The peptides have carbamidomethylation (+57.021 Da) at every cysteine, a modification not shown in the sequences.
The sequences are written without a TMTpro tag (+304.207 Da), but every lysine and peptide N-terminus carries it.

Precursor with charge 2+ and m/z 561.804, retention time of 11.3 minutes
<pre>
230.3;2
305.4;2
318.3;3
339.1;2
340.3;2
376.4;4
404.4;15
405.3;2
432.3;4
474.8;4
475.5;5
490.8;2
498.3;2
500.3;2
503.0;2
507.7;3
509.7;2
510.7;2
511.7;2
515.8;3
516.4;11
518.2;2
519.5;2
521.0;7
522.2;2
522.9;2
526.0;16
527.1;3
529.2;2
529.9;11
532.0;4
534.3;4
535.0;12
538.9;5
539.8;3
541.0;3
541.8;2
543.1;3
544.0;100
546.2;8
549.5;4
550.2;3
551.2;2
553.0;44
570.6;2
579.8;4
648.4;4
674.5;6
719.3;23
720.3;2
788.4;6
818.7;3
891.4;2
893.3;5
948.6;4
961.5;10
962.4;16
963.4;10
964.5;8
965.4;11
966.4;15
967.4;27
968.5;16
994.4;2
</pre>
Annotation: 648.4 -> y5; 719.3 -> y6; 404.4 -> b1; 475.5 -> b2; 546.2 -> b3; 674.5 -> b4; 788.4 -> b5; 948.6 -> b6; 376.4 -> a1; 553.0 -> p-18^2+; 405.3 -> b1 M+1; 720.3 -> y6 M+1
Putative peptide: VAAQNCR
ID confidence: confident
PTMs: only the fixed ones
Chemical formula: C39[13C]7H80N14[15N]2O14S
Calculated monoisotopic mass: 1121.5936 Da
Explained intensity: 25%
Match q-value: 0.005
Residues the ladder does not order: none

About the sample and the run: Source organism: Homo sapiens. Proteolytic enzyme: trypsin. Fragment spectra were generated by CID and measured on Orbitrap Fusion Lumos. Fragment tolerance: 0.5 m/z.